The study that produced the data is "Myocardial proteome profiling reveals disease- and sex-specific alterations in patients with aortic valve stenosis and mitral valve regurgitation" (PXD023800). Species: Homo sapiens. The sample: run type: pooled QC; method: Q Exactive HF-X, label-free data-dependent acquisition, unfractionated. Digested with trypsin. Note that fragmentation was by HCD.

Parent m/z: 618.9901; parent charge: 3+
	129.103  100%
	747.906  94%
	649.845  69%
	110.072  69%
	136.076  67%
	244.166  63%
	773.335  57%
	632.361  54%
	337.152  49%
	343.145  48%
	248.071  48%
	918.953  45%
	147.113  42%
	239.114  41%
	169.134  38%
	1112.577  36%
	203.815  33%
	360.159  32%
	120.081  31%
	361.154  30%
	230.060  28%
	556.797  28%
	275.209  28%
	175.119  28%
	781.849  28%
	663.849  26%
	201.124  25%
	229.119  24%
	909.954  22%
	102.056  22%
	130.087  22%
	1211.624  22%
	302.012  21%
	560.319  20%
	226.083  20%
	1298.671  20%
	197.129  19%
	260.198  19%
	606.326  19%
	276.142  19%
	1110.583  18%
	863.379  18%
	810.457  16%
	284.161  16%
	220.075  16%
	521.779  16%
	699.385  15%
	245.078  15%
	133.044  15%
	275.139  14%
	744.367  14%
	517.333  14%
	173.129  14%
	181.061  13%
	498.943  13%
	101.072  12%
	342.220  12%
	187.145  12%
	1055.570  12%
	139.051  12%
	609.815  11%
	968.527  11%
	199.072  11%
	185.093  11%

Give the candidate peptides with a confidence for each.
C(+57.02)SLPVSVGSSAHLSQGLR (prob. 99%)

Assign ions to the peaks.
[(175.119, "y1"), (560.319, "y5"), (810.457, "y7"), (968.527, "y9"), (1055.570, "y10"), (1112.577, "y11"), (556.797, "y11^2"), (606.326, "y12^2"), (1298.671, "y13"), (649.845, "y13^2"), (699.385, "y14^2"), (747.906, "y15^2"), (498.943, "y15^3"), (248.071, "b2"), (361.154, "b3"), (230.060, "b2-H2O"), (343.145, "b3-H2O"), (133.044, "a1"), (220.075, "a2"), (284.161, "internal PVS"), (101.072, "imm(Q)"), (110.072, "imm(H)")]